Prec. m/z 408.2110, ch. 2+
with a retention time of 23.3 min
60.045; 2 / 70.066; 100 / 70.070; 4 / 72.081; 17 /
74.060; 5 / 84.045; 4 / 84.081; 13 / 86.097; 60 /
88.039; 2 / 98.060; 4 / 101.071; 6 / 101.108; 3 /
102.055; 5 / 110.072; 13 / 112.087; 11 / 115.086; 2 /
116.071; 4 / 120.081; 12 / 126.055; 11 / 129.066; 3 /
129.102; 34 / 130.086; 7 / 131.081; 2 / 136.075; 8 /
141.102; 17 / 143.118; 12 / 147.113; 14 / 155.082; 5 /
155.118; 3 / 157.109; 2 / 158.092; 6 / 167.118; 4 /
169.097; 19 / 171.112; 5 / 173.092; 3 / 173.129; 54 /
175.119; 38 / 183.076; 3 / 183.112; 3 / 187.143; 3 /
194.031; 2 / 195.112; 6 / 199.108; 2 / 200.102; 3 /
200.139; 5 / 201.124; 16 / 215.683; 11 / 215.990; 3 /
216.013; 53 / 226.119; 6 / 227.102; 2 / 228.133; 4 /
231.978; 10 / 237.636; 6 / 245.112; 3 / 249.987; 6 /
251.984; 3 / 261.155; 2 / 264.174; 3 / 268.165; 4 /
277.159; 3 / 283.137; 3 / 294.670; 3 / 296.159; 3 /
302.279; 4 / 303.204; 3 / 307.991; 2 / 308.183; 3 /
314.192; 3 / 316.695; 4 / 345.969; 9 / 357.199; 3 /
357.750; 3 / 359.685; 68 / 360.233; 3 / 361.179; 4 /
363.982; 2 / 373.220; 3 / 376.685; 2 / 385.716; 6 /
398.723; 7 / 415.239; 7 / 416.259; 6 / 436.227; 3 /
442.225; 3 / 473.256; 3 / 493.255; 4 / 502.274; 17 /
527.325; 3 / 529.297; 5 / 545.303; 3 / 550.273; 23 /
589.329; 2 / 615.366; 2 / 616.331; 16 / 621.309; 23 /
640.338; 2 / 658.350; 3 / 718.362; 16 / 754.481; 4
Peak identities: y1 +R (175.119), y4 +GGF (436.227), y5 +G (493.255), y6 +G (550.273), y7 +A (621.309), y8 +P (718.362), y8++ (359.685), b2 +PP (195.112), y1-H2O (157.109), y1-NH3 (158.092), a2 (167.118), internal PAG (226.119), imm. P (70.066), imm. R-NH3 (112.087), imm. F (120.081)
Shortlist:
- PPAGGGGFR	99%
PTMs: none | Calculated mass: 814.4086 Da | Intensity explained: 34% | Organism: Ectocarpus siliculosus | Precursor neutral mass: 814.407 Da | Termini: one end was not made by the enzyme | Order not fixed by the main ion series: G6-F8

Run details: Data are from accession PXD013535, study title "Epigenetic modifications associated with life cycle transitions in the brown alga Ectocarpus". The sample derives from Ectocarpus siliculosus. Recorded for this sample: strain: Ec32; material: histones from isolated nuclei; extract: acid-extracted histones, SDS-PAGE gel band, protease digest. Enzymatic digestion was performed using trypsin. Spectra from Q Exactive HF-X, fragmentation method HCD.